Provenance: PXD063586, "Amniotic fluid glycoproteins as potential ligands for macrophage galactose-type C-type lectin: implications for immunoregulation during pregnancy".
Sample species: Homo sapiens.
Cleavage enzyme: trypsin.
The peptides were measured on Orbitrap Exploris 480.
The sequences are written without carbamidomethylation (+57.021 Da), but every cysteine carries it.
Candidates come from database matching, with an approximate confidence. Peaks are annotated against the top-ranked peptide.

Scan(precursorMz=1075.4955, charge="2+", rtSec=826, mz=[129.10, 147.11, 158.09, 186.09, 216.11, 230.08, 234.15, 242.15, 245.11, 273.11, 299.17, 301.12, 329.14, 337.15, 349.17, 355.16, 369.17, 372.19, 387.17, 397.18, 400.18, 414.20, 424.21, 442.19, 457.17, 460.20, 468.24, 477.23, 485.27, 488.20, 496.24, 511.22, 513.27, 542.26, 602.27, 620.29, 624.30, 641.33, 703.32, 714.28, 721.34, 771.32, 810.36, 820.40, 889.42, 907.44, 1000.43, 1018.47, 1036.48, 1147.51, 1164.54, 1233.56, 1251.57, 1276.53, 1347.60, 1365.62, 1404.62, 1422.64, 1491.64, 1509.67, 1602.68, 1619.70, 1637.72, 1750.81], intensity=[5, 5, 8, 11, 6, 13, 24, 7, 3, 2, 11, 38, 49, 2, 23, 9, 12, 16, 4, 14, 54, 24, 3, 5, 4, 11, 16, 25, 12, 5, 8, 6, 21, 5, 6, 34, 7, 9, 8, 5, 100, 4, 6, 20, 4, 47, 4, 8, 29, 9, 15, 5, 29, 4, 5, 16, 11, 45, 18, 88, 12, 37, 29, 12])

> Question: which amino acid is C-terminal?
Lysine [K].

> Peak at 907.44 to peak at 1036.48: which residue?
The spacing comes out at 129.04. That corresponds to glutamate (E), residue mass 129.04.

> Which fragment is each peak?
m/z 147.11: y1 +K
m/z 234.15: y2 +S
m/z 349.17: y3 +D
m/z 477.23: y4 +Q
m/z 620.29: y5 +E[Methyl]
m/z 721.34: y6 +T
m/z 820.40: y7 +V
m/z 907.44: y8 +S
m/z 1036.48: y9 +E
m/z 1164.54: y10 +Q
m/z 1251.57: y11 +S
m/z 1365.62: y12 +N
m/z 1422.64: y13 +G
m/z 1509.67: y14 +S
m/z 1637.72: y15 +Q
m/z 1750.81: y16 +L
m/z 400.18: b4
m/z 513.27: b5 +L
m/z 641.33: b6 +Q
m/z 129.10: y1-H2O
m/z 460.20: y4-NH3
m/z 703.32: y6-H2O
m/z 889.42: y8-H2O
m/z 1018.47: y9-H2O
m/z 1147.51: y10-NH3
m/z 1233.56: y11-H2O
m/z 1347.60: y12-H2O
m/z 1404.62: y13-H2O
m/z 1491.64: y14-H2O
m/z 1619.70: y15-H2O
m/z 810.36: y15-H2O++
m/z 496.24: b5-NH3
m/z 624.30: b6-NH3
m/z 372.19: a4
m/z 485.27: a5
m/z 158.09: int(NA-CO)
m/z 186.09: int(NA)
m/z 230.08: int(DN)
m/z 242.15: int(LQ)
m/z 245.11: int(TE[Methyl])
m/z 299.17: int(NAL)
m/z 301.12: int(DNA)
m/z 414.20: int(DNAL)
m/z 488.20: int(TE[Methyl]QD)

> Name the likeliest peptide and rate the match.
VDNALQSGNSQESVTE[Methyl]QDSK
Assignment confidence: very likely

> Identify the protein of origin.
Immunoglobulin kappa constant (IGKC, P01834), residues 43 to 62; number of other genes with the same peptide: 1.

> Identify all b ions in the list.
b4, b5 and b6.